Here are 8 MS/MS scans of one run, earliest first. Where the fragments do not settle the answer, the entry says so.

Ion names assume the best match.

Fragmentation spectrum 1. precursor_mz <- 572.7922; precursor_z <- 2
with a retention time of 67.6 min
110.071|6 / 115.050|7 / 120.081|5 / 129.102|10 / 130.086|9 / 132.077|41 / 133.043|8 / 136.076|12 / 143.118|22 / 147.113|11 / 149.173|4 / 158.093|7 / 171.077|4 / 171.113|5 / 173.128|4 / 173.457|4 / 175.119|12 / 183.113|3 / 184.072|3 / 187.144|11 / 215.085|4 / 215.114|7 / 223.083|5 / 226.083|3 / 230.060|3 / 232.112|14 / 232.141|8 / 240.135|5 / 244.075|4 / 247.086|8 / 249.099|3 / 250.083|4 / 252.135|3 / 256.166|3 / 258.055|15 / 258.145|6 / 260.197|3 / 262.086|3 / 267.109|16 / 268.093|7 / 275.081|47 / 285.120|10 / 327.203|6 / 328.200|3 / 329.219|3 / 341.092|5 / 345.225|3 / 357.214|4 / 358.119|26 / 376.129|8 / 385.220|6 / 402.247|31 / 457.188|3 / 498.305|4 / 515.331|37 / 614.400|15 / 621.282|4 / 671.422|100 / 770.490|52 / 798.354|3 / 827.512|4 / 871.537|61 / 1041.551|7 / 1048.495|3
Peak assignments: no assignments
Peptide call: unassigned
Measured neutral mass: 1143.570 Da
A peptide near this m/z would explain some peaks: NC[Carbamidomethyl]TVGVIGLGR (2+), giving y1+ 175.119, y2+ 232.141, b2+ 275.081, y3+ 345.225, b3+ 376.129, y4+ 402.247, y5+ 515.331, y6+ 614.400, y7+ 671.422, y8+ 770.490, y9+ 871.537

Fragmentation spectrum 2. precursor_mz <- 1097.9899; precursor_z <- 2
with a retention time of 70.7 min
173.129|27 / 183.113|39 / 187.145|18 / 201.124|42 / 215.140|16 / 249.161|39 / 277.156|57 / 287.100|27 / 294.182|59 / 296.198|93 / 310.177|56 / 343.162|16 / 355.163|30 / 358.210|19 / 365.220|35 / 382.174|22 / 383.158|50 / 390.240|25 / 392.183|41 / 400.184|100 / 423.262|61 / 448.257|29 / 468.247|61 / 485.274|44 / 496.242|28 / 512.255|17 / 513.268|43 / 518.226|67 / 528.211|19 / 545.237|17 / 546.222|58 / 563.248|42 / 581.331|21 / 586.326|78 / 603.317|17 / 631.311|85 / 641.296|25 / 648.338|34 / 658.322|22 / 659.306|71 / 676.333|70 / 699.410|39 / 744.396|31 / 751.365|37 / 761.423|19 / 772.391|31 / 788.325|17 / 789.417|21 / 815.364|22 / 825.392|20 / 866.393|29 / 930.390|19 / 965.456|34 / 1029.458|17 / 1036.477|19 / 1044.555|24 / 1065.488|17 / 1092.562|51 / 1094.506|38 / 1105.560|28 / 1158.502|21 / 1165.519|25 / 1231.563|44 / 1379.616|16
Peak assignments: no assignments
Peptide call: no reliable match
Measured neutral mass: 2193.965 Da
A peptide near this m/z would explain some peaks: VTLYDGSYHEVDSSEM[Oxidation]AFK (2+), giving b2+ 201.124, y2+ 294.182, y3+ 365.220, y4+ 512.255, y5+ 641.296, y7+ 815.364, y8+ 930.390, y9+ 1029.458, b9+ 1036.477, y10+ 1158.502, b10+ 1165.519, b12+ 1379.616

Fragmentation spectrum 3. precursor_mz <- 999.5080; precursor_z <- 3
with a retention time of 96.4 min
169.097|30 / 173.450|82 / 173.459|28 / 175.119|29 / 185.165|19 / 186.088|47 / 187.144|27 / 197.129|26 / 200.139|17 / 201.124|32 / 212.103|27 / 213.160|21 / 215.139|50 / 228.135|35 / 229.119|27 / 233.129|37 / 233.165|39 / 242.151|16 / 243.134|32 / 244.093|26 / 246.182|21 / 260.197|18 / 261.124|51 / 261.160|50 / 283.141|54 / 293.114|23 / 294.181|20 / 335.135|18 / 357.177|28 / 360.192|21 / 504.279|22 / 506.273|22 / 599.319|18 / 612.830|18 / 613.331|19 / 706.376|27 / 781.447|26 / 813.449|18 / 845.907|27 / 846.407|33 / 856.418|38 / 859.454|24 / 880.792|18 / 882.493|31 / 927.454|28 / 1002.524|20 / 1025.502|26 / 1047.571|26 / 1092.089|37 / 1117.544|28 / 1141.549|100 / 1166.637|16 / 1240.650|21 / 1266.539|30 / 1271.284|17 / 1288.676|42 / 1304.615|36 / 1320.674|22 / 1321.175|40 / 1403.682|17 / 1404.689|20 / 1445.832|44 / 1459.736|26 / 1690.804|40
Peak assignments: no assignments
Peptide call: no confident match
Measured neutral mass: 2995.502 Da

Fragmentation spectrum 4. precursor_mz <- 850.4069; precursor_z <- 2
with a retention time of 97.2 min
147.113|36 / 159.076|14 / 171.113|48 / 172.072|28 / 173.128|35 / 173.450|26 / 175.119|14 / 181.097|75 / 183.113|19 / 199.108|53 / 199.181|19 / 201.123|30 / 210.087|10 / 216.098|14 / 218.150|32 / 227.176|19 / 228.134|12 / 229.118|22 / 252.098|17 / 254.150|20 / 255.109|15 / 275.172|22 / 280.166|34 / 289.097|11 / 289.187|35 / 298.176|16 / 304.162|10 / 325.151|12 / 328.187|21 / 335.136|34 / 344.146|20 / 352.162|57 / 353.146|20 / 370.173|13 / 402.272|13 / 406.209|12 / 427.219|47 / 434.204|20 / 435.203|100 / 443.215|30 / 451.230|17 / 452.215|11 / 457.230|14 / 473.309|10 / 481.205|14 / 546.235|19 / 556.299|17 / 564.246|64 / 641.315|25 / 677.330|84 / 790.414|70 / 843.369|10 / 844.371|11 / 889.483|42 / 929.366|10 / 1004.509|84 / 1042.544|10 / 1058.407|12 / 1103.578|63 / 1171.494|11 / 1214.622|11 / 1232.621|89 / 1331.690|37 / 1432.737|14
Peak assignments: no assignments
Peptide call: no peptide assigned
Measured neutral mass: 1698.799 Da
A peptide near this m/z would explain some peaks: GNPTVEVDVILEC[Carbamidomethyl]GAK (2+), giving y1+ 147.113, b2+ 172.072, y2+ 218.150, y3+ 275.172, b4+ 370.173, y4+ 435.203, y5+ 564.246, y6+ 677.330, y7+ 790.414, y8+ 889.483, y9+ 1004.509, y10+ 1103.578, y11+ 1232.621, y12+ 1331.690, y13+ 1432.737

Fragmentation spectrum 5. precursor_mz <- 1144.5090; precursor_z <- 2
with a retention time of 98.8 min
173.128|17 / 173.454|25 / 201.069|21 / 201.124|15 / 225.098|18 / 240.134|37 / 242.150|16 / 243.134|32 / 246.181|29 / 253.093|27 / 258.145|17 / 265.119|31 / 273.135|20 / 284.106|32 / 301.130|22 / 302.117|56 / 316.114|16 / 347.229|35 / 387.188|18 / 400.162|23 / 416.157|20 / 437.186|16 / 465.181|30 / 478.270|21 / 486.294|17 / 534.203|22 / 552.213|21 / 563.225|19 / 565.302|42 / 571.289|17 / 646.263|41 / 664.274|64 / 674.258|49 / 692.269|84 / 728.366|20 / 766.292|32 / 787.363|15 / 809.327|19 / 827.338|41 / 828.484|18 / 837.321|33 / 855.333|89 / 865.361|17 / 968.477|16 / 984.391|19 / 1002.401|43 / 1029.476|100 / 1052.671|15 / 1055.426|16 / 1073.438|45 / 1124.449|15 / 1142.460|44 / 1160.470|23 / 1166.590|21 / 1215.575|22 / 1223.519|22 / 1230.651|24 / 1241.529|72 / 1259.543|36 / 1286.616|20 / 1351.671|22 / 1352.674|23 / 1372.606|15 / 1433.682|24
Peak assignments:
y12+ 1215.575
b3+ 242.150
b12+ 1073.438
b13+ 1160.470
y18-NH3++ 865.361
b10-NH3+ 855.333
b12-H2O+ 1055.426
b13-H2O+ 1142.460
Peptide call: AGIGNEASGDNSSAFGFENTASGK
Reliability: 0.30
Measured neutral mass: 2287.003 Da

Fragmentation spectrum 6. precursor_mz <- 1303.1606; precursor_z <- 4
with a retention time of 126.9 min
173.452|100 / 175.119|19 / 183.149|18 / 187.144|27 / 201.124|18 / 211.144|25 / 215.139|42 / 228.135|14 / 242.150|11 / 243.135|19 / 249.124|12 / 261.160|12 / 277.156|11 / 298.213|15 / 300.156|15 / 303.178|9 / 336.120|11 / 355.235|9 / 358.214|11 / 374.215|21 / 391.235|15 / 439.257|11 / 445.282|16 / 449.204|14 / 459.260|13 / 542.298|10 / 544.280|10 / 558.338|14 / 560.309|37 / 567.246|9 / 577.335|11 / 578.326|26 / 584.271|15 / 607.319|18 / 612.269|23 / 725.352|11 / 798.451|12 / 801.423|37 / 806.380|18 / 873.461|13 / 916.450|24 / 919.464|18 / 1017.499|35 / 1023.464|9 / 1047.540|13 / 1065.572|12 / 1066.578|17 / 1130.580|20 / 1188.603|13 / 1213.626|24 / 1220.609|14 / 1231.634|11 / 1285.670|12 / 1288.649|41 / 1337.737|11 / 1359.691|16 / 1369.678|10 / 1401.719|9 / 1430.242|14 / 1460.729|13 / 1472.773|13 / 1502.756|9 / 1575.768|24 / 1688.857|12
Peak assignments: no assignments
Peptide call: unidentified
Measured neutral mass: 5208.613 Da

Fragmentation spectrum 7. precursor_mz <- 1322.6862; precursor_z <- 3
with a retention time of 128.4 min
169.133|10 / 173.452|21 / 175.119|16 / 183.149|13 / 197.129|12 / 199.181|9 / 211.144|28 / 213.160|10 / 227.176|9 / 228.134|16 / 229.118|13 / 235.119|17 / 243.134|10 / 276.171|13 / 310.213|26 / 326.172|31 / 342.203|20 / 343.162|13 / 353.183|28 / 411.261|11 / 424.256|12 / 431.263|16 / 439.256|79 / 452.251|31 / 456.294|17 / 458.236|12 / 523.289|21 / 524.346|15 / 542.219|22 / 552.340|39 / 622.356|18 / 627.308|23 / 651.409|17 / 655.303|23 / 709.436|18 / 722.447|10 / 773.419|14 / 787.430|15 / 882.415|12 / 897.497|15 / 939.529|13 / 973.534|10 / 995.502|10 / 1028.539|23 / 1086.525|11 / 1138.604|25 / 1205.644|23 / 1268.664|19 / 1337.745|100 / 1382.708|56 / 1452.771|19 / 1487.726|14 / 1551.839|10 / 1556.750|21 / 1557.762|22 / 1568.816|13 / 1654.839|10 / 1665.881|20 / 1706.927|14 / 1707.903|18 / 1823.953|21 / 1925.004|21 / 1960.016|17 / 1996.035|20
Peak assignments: no assignments
Peptide call: no peptide assigned
Measured neutral mass: 3965.037 Da

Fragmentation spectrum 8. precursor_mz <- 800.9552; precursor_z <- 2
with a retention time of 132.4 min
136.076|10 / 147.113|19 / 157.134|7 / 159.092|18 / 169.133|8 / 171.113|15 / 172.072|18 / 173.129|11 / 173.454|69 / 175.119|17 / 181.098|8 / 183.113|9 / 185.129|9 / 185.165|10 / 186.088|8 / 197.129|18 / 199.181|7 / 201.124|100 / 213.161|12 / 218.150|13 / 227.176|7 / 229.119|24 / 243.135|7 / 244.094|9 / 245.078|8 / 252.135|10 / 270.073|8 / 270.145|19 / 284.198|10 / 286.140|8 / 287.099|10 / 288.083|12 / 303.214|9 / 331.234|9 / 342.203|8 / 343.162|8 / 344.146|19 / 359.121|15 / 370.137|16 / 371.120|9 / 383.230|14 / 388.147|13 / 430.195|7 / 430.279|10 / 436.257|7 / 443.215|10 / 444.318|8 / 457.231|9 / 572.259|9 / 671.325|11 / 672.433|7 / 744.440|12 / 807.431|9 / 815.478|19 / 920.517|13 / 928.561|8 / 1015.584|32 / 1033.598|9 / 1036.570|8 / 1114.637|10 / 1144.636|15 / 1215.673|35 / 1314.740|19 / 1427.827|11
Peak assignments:
y1+ 147.113
y7+ 807.431
y8+ 920.517
y9+ 1033.598
b2+ 186.088
y9-H2O+ 1015.584
Peptide call: ANPTALILSSIEMLK
Reliability: 0.65
Measured neutral mass: 1599.896 Da
Likely co-fragmented peptide: NGDTVVNEVLDIIAK (2+), giving b2+ 172.072, y2+ 218.150, b3+ 287.099, y3+ 331.234, b4+ 388.147, y4+ 444.318, y6+ 672.433

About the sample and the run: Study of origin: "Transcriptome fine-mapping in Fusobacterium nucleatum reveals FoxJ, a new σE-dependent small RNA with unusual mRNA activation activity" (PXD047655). This one is from Fusobacterium nucleatum subsp. nucleatum ATCC 23726. Sample conditions: strain: ATCC 23726; material: cells; genome: NZ_CP028109.1. Enzyme: trypsin. Data were collected with HCD fragmentation on Orbitrap Fusion.